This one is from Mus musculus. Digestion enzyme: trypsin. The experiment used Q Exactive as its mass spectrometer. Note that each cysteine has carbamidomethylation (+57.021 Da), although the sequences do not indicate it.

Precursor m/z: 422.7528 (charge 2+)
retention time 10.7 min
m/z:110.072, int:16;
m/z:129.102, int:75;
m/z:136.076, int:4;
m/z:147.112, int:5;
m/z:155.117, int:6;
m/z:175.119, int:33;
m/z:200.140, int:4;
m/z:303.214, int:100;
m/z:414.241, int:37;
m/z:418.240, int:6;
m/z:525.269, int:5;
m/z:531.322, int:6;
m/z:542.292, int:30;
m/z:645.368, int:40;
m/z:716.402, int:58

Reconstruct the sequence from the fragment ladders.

Precursor m/z = 422.7528, charge = 2+, neutral mass = 843.491 Da.

y series read C-terminus first; origin at water plus a proton (19.018):
y1 175.119: +156.101 = R
y2 303.214: +128.095 = K
y3 418.240: +115.026 = D
y4 531.322: +113.082 = L/I
y5 645.368: +114.046 = N
y6 716.402: +71.034 = A
Delta (MH+ - last y): 128.10 = K

The b ladder begins at 1.007 (a proton) and is read from the N-terminus:
b2 200.140: +199.133 = a gap that fits A + K (order open)
b? 542.292: +342.152 = a stretch that the mass alone does not identify
MH+ minus water minus the last b ion: 284.20 = a gap that fits K + R (order open)

The matched peptide reads KANLDKR and has a calculated mass of 843.493 Da. Note that the steps do not separate L from I.

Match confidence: very high, 99%
Labelled peaks: y1 (175.119) | b2 (200.140) | y2 (303.214) | p-NH3++ (414.241) | y3 (418.240) | b5-NH3 (525.269) | y4 (531.322) | b5 (542.292) | y5 (645.368) | y6 (716.402)